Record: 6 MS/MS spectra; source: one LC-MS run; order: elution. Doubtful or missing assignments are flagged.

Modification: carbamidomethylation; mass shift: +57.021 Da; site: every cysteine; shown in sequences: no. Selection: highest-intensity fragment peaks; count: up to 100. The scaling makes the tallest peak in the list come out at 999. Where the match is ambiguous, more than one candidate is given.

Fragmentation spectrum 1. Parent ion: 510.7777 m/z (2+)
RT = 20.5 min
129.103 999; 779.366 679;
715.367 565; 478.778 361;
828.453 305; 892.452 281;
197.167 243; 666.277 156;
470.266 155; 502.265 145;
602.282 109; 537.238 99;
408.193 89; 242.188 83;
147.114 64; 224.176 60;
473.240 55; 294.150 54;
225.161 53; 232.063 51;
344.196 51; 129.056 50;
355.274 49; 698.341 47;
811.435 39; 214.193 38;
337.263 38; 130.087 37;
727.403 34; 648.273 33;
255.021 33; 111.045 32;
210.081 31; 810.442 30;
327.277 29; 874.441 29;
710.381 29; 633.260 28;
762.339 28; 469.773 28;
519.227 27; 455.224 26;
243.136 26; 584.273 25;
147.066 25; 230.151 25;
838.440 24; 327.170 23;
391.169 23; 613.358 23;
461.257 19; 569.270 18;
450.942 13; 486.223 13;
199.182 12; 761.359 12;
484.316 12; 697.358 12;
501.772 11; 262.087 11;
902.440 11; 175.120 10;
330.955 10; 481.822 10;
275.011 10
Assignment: KILEENM[Oxidation]K, 0.99
Matched intensity: 82%; Bond coverage: 7 of 7; From protein: Protein Wnt-7a (WNT7A, O00755); Location: 190-197; Order not shown by the fragments: none
Peak annotations: y1-H2O = 129.103; y1-NH3 = 130.087; y1 = 147.114; a2 = 214.193; b2-H2O = 224.176; b2-NH3 = 225.161; y2-CH4SO = 230.151; b2 = 242.188; y2 = 294.150; a3 = 327.277; b3-H2O = 337.263; y3-CH4SO = 344.196; b3 = 355.274; y3-NH3 = 391.169; y3 = 408.193; y4-CH4SO = 473.240; precursor-CH4SO²⁺ = 478.778; b4 = 484.316; internal-LEEN = 486.223; precursor-H2O²⁺ = 501.772; precursor-NH3²⁺ = 502.265; y4-H2O = 519.227; y4 = 537.238; y5-CH4SO = 602.282; b5 = 613.358; y5-H2O = 648.273; y5 = 666.277; b6-NH3 = 710.381; y6-CH4SO = 715.367; b6 = 727.403; y6-H2O = 761.359; y6-NH3 = 762.339; y6 = 779.366; b7-CH4SO = 810.442; y7-CH4SO = 828.453; b7 = 874.441; y7 = 892.452

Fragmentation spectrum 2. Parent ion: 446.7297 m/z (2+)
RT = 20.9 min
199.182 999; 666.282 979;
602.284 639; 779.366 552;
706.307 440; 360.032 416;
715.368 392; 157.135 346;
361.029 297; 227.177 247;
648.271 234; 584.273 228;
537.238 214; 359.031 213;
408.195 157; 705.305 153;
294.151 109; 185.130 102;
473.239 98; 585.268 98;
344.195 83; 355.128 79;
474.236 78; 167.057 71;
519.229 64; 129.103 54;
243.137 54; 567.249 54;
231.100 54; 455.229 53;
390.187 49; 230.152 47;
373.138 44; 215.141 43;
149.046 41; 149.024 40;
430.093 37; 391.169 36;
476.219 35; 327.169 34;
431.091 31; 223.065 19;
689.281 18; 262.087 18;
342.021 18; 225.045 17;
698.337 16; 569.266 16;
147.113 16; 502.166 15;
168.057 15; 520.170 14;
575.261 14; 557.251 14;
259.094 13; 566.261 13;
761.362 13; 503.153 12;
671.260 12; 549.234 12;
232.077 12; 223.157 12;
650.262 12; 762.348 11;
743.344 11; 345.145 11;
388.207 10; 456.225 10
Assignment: ILEENM[Oxidation]K, 0.99
Matched intensity: 63%; Bond coverage: 6 of 6; From protein: Protein Wnt-7a (WNT7A, O00755); Location: 191-197; Order not shown by the fragments: none
Peak annotations: y1-H2O = 129.103; y1 = 147.113; a2 = 199.182; internal-LE-CO = 215.141; b2 = 227.177; y2-CH4SO = 230.152; internal-EE-CO = 231.100; internal-LE = 243.137; internal-EE = 259.094; internal-NM[Oxidation] = 262.087; y2 = 294.151; y3-CH4SO = 344.195; internal-EEN-H2O = 355.128; internal-EEN = 373.138; y6²⁺ = 390.187; y3-NH3 = 391.169; y3 = 408.195; y4-CH4SO = 473.239; y4-H2O = 519.229; y4 = 537.238; y5-CH4SO = 602.284; y5-H2O = 648.271; y5 = 666.282; y6-CH4SO = 715.368; y6-H2O = 761.362; y6 = 779.366

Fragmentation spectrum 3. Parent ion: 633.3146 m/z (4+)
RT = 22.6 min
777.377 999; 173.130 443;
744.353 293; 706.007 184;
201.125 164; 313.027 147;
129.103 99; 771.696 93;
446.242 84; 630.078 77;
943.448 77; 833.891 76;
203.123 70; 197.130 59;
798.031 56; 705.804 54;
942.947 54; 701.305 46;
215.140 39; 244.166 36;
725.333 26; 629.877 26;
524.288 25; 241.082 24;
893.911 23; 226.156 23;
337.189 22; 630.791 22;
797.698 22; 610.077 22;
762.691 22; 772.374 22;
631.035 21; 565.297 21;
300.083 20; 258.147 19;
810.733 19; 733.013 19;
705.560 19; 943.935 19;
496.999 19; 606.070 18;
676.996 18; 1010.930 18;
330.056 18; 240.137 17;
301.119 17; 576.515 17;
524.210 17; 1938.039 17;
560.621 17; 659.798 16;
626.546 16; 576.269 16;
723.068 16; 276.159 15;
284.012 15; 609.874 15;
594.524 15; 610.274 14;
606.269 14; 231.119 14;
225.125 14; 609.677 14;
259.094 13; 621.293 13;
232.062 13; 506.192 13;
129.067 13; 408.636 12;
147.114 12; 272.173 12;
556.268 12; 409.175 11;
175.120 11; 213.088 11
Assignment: TVVDSEGRTETTVTRHEADSSPR, 0.90
Matched intensity: 54%; Bond coverage: 7 of 22; From protein: HCLS1-associated protein X-1 (HAX1, O00165); Location: 228-250; Order not shown by the fragments: T1-V2, E6-D19
Peak annotations: a2 = 173.130; y1 = 175.120; b2 = 201.125; y2 = 272.173; y4 = 446.242; y18³⁺ = 676.996; y19³⁺ = 706.007; y20³⁺ = 744.353; y21³⁺ = 777.377

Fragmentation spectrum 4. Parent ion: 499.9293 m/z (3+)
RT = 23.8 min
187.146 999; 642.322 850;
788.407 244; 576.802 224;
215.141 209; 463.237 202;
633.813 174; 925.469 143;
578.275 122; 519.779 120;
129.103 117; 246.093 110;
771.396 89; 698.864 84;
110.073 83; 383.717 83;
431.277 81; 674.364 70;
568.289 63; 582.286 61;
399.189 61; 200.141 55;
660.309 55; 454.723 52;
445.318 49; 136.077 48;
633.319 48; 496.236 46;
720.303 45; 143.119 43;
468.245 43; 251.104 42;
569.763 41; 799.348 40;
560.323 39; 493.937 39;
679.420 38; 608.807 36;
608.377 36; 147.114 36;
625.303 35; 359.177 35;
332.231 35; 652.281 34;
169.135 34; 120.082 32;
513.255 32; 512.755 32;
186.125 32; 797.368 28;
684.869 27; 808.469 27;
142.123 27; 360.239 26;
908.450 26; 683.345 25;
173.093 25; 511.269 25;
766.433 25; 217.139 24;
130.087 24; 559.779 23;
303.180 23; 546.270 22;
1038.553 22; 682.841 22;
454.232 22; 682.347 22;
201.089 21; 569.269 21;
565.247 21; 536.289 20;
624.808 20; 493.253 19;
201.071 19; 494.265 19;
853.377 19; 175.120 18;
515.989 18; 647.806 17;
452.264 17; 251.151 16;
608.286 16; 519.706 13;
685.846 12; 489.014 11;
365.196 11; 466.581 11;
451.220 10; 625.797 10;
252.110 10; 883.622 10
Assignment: TLMNLHNNEAGRK, 0.99
Matched intensity: 69%; Bond coverage: 11 of 12; From protein: Protein Wnt-7a (WNT7A, O00755); Location: 178-190; Order not shown by the fragments: G11-R12
Peak annotations: imm H = 110.073; y1-H2O = 129.103; y1-NH3 = 130.087; y1 = 147.114; internal-EA-CO = 173.093; a2 = 187.146; internal-EA = 201.089; b2 = 215.141; internal-MN = 246.093; internal-LH = 251.151; internal-HN = 252.110; internal-LMN = 359.177; y3 = 360.239; internal-NLH = 365.196; y4 = 431.277; y8-H2O²⁺ = 454.232; y8-NH3²⁺ = 454.723; y8²⁺ = 463.237; internal-MNLH = 496.236; y9-NH3²⁺ = 511.269; y9²⁺ = 519.779; y5 = 560.323; y10-NH3²⁺ = 568.289; y10²⁺ = 576.802; y11-H2O²⁺ = 633.319; y11-NH3²⁺ = 633.813; y11²⁺ = 642.322; y6 = 674.364; y12²⁺ = 698.864; y7 = 788.407; y8 = 925.469; y9 = 1038.553

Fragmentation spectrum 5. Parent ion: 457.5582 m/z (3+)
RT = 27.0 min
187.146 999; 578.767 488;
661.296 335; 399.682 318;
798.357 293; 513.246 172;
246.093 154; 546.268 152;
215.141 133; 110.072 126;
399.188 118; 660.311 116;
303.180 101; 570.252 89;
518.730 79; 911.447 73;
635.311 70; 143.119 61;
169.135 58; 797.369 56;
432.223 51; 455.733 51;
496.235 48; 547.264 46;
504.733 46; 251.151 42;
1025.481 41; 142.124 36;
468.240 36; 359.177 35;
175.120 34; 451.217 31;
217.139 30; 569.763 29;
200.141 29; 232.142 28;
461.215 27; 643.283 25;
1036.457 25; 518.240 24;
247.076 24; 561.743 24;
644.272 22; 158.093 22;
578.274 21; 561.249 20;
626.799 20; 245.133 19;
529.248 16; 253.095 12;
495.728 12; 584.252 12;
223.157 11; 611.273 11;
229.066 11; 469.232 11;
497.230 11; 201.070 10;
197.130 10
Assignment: TLMNLHN[Deamidated]NEAGR, 0.75; or TLMN[Deamidated]LHNNEAGR, 0.25
From protein: Protein Wnt-7a (WNT7A, O00755); Location: 178-189
Peak annotations, taking the likeliest candidate: imm H = 110.072; y1-NH3 = 158.093; y1 = 175.120; a2 = 187.146; b2-H2O = 197.130; b2 = 215.141; internal-LM-CO = 217.139; internal-LH-CO = 223.157; y2 = 232.142; internal-LM = 245.133; internal-MN = 246.093; internal-LH = 251.151; internal-HN[Deamidated] = 253.095; y3 = 303.180; internal-LMN = 359.177; y7²⁺ = 399.682; y4 = 432.223; b8-H2O²⁺ = 461.215; internal-MNLH = 496.235; y9-NH3²⁺ = 504.733; y9²⁺ = 513.246; y5 = 546.268; y10-H2O²⁺ = 569.763; y10-NH3²⁺ = 570.252; y10²⁺ = 578.767; y11-NH3²⁺ = 626.799; y11²⁺ = 635.311; y6-H2O = 643.283; y6-NH3 = 644.272; y6 = 661.296; y7 = 798.357; y8 = 911.447; y9 = 1025.481

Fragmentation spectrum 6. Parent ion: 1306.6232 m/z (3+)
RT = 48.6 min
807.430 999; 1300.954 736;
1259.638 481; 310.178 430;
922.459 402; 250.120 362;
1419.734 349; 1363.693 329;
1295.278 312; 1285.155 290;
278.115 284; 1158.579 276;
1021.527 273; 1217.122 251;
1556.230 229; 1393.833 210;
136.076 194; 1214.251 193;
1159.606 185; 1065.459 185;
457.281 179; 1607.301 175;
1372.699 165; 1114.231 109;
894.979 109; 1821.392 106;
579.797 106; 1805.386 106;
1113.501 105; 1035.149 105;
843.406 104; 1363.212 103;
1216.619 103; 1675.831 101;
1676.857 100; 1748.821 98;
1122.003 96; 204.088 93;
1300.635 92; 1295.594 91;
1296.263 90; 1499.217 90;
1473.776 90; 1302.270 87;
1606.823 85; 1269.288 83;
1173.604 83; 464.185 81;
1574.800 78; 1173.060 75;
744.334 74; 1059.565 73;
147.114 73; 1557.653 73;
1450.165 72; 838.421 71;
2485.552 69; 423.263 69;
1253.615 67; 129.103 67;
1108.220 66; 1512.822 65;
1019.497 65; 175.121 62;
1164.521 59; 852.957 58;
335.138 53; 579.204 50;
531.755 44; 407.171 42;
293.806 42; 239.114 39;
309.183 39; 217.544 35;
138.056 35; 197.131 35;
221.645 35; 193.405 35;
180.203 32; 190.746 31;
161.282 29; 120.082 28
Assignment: NYGEDQSNGDLGVHSGEELQLTTTITHVDGPTEIYK, 0.99
Matched intensity: 63%; Bond coverage: 21 of 35; From protein: Protein wntless homolog (WLS, Q5T9L3); Location: 498-533; Order not shown by the fragments: N1-Y2, Q6-D10, G12-V13, S15-Q20, G30-E33
Peak annotations: y1-H2O = 129.103; imm Y = 136.076; y1 = 147.114; internal-TH = 239.114; a2 = 250.120; b2 = 278.115; y2 = 310.178; b3 = 335.138; y3 = 423.263; b4 = 464.185; b5 = 579.204; y10²⁺ = 579.797; y7 = 807.430; y16²⁺ = 894.979; y8 = 922.459; y9 = 1021.527; b20²⁺ = 1065.459; b21-NH3²⁺ = 1113.501; b21²⁺ = 1122.003; y10 = 1158.579; y34³⁺ = 1214.251; y22²⁺ = 1216.619; y22²⁺ M+1 = 1217.122; y11 = 1259.638; y23²⁺ = 1285.155; precursor-H2O³⁺ = 1300.635; precursor-NH3³⁺ = 1300.954; y25²⁺ = 1363.212; y12 = 1372.699; y26²⁺ = 1419.734; y13 = 1473.776; b29²⁺ = 1556.230; y14 = 1574.800

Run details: Sample source (organism): Homo sapiens. Proteins were cut into peptides with trypsin. Which fragmentation method? HCD.